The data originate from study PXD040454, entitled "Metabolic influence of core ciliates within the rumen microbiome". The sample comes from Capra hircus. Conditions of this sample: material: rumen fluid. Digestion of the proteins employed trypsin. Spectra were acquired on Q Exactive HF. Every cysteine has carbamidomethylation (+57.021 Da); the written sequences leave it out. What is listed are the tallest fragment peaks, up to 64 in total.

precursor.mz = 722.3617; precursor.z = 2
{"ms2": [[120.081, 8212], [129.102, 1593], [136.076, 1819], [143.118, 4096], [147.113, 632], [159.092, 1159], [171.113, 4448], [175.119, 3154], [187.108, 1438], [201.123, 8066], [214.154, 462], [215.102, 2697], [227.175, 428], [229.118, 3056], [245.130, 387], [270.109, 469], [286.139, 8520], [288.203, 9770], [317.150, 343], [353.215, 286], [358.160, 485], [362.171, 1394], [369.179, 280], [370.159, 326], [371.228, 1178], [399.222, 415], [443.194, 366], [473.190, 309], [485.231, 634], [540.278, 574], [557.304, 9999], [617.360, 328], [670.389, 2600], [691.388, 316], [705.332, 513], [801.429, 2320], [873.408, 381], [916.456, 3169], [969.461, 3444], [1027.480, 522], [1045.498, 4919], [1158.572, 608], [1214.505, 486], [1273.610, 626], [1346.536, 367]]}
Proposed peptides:
- GLDIEDMLPGDLR: confident
Modified residues: none; Calculated monoisotopic mass: 1442.7075 Da; Precursor mass error: +0.9 ppm; Explained intensity: 71%; Order taken from the database: G1-L2, P9-D11
Labelled peaks: y5 (557.304), y2 (288.203), b3 (286.139), int LD-CO (201.123), y9 (1045.498), b2 (171.113), a2 (143.118), y8 (916.456), y1 (175.119), int LD (229.118), y6 (670.389), y7 (801.429), a4 (371.228), y11 (1273.610), y10 (1158.572), y5-NH3 (540.278), y9-H2O (1027.480), int DIE (358.160), int PGD (270.109), b4 (399.222), int ML (245.130), int DIED (473.190)